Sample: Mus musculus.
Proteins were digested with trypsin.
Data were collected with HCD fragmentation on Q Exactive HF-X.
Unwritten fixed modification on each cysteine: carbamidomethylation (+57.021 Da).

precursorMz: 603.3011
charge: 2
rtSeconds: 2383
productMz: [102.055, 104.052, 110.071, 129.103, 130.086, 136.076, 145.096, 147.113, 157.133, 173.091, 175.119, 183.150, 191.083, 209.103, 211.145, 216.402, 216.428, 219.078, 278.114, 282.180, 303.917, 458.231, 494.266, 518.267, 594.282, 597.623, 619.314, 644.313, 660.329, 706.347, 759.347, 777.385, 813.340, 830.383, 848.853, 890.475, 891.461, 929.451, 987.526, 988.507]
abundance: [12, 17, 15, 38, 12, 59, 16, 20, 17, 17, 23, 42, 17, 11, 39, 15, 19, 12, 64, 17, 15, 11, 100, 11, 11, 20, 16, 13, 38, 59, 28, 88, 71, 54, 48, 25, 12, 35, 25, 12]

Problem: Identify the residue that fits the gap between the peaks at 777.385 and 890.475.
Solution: The peaks are 113.090 apart, matching leucine or isoleucine (L/I) with residue mass 113.084.

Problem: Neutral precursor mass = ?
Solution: The value is 1204.588 Da, the product of (m/z − 1.00728) and 2.

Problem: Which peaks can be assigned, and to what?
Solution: 494.266 (y9^2), 777.385 (y7), 706.347 (y6), 987.526 (y9), 890.475 (y8), 175.119 (y1), 104.052 (immonium M), 191.083 (a2), 282.180 (internal PLA), 619.314 (y5), 219.078 (b2), 518.267 (y4)

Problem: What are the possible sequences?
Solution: MSPLASTQSQR
Chance of being right: 99%
Competing matches: none found

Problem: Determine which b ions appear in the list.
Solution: b2.

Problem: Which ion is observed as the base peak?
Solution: Identity of m/z 494.266: y9^2 - the last 9 residues (PLASTQSQR), charge 2+.

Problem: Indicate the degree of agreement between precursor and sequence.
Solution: Since the calculated m/z is 603.3008, the error works out to +0.5 ppm.